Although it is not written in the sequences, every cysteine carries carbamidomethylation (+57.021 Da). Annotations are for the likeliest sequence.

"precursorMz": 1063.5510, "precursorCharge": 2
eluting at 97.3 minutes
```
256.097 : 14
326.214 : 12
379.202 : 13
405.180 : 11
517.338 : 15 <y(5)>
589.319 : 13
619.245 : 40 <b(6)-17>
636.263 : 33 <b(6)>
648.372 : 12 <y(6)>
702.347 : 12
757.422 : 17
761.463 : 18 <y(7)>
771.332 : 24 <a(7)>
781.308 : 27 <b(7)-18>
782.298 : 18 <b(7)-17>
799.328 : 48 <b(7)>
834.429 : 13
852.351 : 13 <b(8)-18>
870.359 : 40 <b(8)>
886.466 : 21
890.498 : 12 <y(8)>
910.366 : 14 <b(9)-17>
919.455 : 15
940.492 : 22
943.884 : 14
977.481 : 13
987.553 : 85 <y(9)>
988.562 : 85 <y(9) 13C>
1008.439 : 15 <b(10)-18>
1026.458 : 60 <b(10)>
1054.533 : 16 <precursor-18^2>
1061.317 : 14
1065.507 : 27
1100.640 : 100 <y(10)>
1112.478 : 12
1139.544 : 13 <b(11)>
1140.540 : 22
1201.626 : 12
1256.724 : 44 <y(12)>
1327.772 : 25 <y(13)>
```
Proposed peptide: TFASDNYAGVLPEIMSALVK, very likely
Modified residues: none | Elemental formula: C96H152N22O30S | Mass error: +5.1 ppm | Intensity explained: 73% | Cleavages seen: 9 of 19 | Order not fixed by the main ion series: T1-N6, G9-V10, S16-K20

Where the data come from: This one is from Adineta vaga. Sample details: material: whole animal soluble protein extract. Protease: trypsin. Instrument = timsTOF Pro.